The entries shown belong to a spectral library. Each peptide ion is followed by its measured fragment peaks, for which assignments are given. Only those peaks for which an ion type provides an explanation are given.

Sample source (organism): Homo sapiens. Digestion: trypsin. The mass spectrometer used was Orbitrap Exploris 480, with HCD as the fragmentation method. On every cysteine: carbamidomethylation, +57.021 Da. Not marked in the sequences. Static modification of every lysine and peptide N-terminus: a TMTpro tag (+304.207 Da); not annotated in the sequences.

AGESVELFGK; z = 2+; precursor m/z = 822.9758
120.081   11 <imm F>; 305.214   51 <whole tag>; 348.256   18 <a1>; 376.251   43 <b1>; 451.319   52 <y1>
508.341   70 <y2>; 562.315   31 <b3>; 626.347   22 <y9-H2O++>; 649.346   35 <b4>; 655.409   57 <y3>
720.420   16 <a5>; 730.406   11 <b5-H2O>; 748.414   37 <b5>; 768.493   40 <y4>; 849.464   10 <a6>
877.457   100 <b6>; 897.535   33 <y5>; 990.541   62 <b7>; 996.603   11 <y6>; 1083.636   18 <y7>
1137.610   31 <b8>; 1269.700   19 <y9>
Conf.: confident, 99%

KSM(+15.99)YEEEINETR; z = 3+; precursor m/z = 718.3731
158.092   11 <y1-NH3>; 175.119   47 <y1>; 276.166   57 <y2>; 305.214   21 <whole tag>; 632.336   20 <y5>
697.039   100 <precursor-CH4SO+++>; 761.382   25 <y6>; 890.418   16 <y7>; 1019.457   10 <y8>; 1182.524   13 <y9>
1352.594   24 <y11-CH4SO>
Conf.: confident, 99%

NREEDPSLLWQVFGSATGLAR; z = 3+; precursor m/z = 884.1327
120.081   37 <imm F>; 159.091   40 <imm W>; 175.119   24 <y1>; 305.214   19 <whole tag>; 315.144   10 <int WQ>
474.738   100 <b5++>; 566.780   18 <b7++>; 614.316   9 <b8-H2O++>; 623.322   34 <b8++>; 675.376   11 <y7>
679.865   40 <b9++>; 732.399   48 <y8>; 772.904   24 <b10++>; 836.932   37 <b11++>; 879.466   73 <y9>
948.468   42 <b5>; 978.535   50 <y10>; 1089.569   8 <y11-NH3>; 1106.593   40 <y11>; 1245.634   23 <b8>
1292.674   22 <y12>; 1330.725   11 <a9>; 1358.720   21 <b9>; 1702.920   28 <y16>
Conf.: confident, 99%

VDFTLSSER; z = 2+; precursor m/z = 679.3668
120.080   7 <imm F>; 158.092   9 <y1-NH3>; 175.118   59 <y1>; 287.134   5 <y2-NH3>; 305.214   12 <whole tag>
374.166   6 <y3-NH3>; 376.287   8 <a1>; 404.282   12 <b1>; 461.197   7 <y4-NH3>; 478.224   7 <y4>
519.308   25 <b2>; 591.309   7 <y5>; 666.376   16 <b3>; 670.360   6 <precursor-H2O++>; 692.354   7 <y6>
749.414   11 <b4-H2O>; 767.424   28 <b4>; 821.413   7 <y7-H2O>; 839.423   100 <y7>; 880.507   11 <b5>
954.450   23 <y8>; 967.539   6 <b6>
Conf.: confident, 99%